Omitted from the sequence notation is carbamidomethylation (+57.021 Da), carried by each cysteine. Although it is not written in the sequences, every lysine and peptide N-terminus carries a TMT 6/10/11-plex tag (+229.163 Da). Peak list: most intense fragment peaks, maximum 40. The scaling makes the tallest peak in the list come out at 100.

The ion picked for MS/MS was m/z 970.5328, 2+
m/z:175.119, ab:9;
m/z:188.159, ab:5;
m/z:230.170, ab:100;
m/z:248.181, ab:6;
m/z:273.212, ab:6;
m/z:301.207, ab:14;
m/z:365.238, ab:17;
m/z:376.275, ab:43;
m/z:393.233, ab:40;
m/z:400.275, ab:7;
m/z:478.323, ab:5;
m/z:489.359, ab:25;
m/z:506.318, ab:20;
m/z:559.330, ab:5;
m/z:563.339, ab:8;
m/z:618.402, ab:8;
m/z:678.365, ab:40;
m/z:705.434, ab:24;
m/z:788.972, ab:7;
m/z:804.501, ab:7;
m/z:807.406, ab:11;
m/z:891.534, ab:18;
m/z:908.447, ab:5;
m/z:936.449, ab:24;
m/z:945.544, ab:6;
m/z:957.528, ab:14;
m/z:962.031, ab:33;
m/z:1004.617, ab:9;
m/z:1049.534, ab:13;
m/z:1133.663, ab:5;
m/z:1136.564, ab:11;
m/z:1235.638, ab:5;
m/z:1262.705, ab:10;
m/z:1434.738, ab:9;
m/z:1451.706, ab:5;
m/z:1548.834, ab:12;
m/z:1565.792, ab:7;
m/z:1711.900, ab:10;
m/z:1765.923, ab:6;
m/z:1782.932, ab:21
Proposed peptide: YLGDEEISVSELK
Assignment confidence: 99%
Other contenders: none
Error: -2.3 ppm
Bond coverage: 12 of 12
Observed mass: 1939.051 Da
Interpreted peaks: 230.170 is intact tag, 365.238 is a1, 376.275 is y1, 393.233 is b1, 478.323 is a2, 489.359 is y2, 506.318 is b2, 563.339 is b3, 618.402 is y3, 678.365 is b4, 705.434 is y4, 804.501 is y5, 807.406 is b5, 891.534 is y6, 936.449 is b6, 1004.617 is y7, 1049.534 is b7, 1133.663 is y8, 1136.564 is b8, 1235.638 is b9, 1262.705 is y9, 1434.738 is y11, 1451.706 is b11

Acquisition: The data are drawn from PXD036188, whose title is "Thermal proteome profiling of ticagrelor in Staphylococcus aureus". Species: Staphylococcus aureus. The sample: tmt mix: ticagrelor doses and temperatures (2D thermal proteome profiling). Digested with trypsin. The spectra were recorded on Q Exactive.